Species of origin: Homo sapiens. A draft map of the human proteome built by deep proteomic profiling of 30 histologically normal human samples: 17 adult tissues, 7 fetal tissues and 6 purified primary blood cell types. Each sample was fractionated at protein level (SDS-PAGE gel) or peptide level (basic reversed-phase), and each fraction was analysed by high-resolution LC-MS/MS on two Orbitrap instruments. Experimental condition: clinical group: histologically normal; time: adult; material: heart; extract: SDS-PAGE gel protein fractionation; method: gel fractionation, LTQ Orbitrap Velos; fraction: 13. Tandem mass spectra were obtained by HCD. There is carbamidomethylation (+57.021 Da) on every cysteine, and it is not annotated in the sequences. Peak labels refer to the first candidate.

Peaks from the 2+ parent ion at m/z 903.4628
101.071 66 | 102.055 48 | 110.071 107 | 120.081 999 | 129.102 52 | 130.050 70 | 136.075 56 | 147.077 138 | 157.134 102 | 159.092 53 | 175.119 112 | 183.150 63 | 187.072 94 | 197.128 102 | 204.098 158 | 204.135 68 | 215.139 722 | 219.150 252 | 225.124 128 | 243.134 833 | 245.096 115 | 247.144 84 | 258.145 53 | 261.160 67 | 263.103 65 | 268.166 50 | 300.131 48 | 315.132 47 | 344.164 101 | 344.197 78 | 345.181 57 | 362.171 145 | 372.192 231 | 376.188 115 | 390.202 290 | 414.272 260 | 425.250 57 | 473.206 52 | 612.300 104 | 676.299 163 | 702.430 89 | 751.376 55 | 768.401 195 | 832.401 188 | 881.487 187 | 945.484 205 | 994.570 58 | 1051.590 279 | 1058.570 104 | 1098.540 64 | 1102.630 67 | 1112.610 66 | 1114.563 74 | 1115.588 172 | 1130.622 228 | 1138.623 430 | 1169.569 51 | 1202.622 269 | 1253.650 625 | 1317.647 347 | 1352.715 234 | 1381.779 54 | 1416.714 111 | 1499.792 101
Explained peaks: 101.07 Q immonium, 102.06 a_1, 120.08 F immonium, 130.05 y_1-NH3, 147.08 y_1, 187.07 y_2-NH3, 204.10 y_2, 215.14 a_2, 219.15 int. FV-CO, 225.12 b_2-H2O, 243.13 b_2, 245.10 int. PM[Oxidation], 247.14 int. FV, 258.15 int. SGL, 261.16 int. LF, 315.13 y_3-H2O, 344.16 int. PM[Oxidation]V, 362.17 int. FVD, 372.19 b_3-H2O, 390.20 b_3, 473.21 int. PM[Oxidation]VE, 612.30 y_6-CH4SO, 676.30 y_6, 768.40 y_7-CH4SO, 832.40 y_7, 881.49 y_8-CH4SO, 945.48 y_8, 994.57 y_9-CH4SO, 1051.59 y_10-CH4SO, 1058.57 y_9, 1102.63 a_10, 1112.61 b_10-H2O, 1115.59 y_10, 1130.62 b_10, 1138.62 y_11-CH4SO, 1202.62 y_11, 1253.65 y_12-CH4SO, 1317.65 y_12, 1352.72 y_13-CH4SO, 1416.71 y_13, 1499.79 y_14-CH4SO
Candidate peptides:
#1 ELFVDSGLLRPM[Oxidation]VEGQ | confident, 99%
Mods: oxidation on M12; Chemical formula: C79H128N20O26S; Precursor error: +4.5 ppm; Explained intensity: 83%; Bonds covered: 11 of 15; Taxon: Homo sapiens; Precursor neutral mass: 1804.911 Da